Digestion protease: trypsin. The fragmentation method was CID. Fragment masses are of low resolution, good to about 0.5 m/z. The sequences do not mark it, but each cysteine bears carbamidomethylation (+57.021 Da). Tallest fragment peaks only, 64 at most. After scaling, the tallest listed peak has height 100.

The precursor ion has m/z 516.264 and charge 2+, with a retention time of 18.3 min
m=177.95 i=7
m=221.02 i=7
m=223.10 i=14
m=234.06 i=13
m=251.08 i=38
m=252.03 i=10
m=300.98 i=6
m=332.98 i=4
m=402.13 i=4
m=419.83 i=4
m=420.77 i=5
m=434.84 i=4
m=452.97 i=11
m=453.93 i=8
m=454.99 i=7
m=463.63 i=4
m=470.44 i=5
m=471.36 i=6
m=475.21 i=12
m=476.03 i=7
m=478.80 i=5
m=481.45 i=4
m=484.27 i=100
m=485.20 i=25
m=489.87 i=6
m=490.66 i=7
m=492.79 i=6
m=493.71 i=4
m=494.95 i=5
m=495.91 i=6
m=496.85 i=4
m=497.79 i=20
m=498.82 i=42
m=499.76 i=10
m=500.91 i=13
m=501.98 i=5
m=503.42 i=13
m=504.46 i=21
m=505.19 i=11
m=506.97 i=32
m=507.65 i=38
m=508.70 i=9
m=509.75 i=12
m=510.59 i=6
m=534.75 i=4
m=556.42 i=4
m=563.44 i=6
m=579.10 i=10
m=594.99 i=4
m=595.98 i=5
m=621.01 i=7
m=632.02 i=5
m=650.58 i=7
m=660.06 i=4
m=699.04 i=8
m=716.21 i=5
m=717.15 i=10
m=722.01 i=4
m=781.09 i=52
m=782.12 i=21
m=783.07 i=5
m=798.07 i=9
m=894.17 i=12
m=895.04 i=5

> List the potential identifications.
HLSDM[Oxidation]VVSK
Estimated confidence: near certain

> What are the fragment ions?
234.06 y2, 332.98 y3, 579.10 y5, 781.09 y7, 894.17 y8, 251.08 b2, 452.97 b4, 699.04 b6, 798.07 b7, 223.10 a2, 506.97 precursor-H2O^2, 782.12 y7+i, 895.04 y8+i

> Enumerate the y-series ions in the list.
y2, y3, y5, y7 and y8.

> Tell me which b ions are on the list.
b2, b4, b6 and b7.

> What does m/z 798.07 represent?
m/z: 798.07 | Ion: b7 | Description: the first 7 residues (HLSDMVV), charge 1+